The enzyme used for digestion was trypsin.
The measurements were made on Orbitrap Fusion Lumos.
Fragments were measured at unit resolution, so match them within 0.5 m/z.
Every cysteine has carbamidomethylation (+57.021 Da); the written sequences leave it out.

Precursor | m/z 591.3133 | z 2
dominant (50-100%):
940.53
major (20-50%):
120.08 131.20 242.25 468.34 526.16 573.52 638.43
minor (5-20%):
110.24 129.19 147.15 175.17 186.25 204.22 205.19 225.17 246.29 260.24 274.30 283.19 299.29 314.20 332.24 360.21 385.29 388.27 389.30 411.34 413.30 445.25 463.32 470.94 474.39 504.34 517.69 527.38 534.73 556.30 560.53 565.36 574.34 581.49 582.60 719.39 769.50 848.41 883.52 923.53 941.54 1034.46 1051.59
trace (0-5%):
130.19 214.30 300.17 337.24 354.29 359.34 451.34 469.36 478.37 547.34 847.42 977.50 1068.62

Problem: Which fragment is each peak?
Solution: y9 at 940.53, y6 at 638.43, y4 at 468.34, b2 at 242.25, y7 at 769.50, y1 at 175.17, b2-17 at 225.17, y8 at 883.52, p-18^2 at 582.60, y9 M+1 at 941.54, y9^2 at 470.94, y5 at 581.49, imm. H at 110.24, y9-17 at 923.53, b3 at 299.29, y2 at 274.30, y10-17 at 1051.59, y3 at 411.34, b4 at 413.30, y10 at 1068.62, a2 at 214.30, y4 M+1 at 469.36, y4-17 at 451.34

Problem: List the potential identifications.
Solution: LQGNMGIGHVR
ID confidence: 0.99

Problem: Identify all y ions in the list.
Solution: y1, y2, y3, y4, y5, y6, y7, y8, y9 and y10.

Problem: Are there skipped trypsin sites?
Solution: No.